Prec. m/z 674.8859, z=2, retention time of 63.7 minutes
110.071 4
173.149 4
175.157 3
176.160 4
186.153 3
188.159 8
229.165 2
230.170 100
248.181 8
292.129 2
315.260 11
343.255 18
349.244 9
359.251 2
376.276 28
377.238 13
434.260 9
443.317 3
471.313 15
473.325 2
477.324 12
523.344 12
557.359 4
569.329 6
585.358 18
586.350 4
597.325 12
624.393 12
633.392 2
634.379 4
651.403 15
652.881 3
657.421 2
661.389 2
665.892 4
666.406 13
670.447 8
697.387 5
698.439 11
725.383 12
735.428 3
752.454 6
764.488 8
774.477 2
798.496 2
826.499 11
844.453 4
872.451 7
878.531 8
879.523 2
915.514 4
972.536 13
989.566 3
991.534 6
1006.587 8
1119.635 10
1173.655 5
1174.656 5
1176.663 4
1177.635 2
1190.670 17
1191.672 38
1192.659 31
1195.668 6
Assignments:
intact tag: 230.170
a1: 349.244
y1-NH3: 359.251
y1: 376.276
b1: 377.238
b2: 434.260
y2: 477.324
a3: 569.329
b3: 597.325
y3: 624.393
a4: 697.387
b4: 725.383
y4-NH3: 735.428
y4: 752.454
a5: 844.453
b5: 872.451
y5: 915.514
y6: 972.536
Peptide: (tmt)-FGYQFTK(tmt) (99%)
Mass error: -1.5 ppm
Explained intensity: 42%
Observed mass: 1347.757 Da
Order not fixed by the main ion series: none
Looks chimeric with: (tmt)-LQNIQFK(tmt)/2 at m/z 674.92, with b2 471.313, y2 523.344, b3 585.358, y3 651.403, b4 698.439, y4 764.488, b5 826.499, y5 878.531, y6 1006.587

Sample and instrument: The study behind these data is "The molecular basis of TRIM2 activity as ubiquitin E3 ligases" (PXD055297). The study's record names Homo sapiens and Mus musculus. Sample details: method: TMT isobaric labelling, high pH reversed-phase fractionation, nanoLC-MS/MS DDA; fraction: fraction 7. The proteins had been digested by trypsin. MS2 fragmentation method: HCD.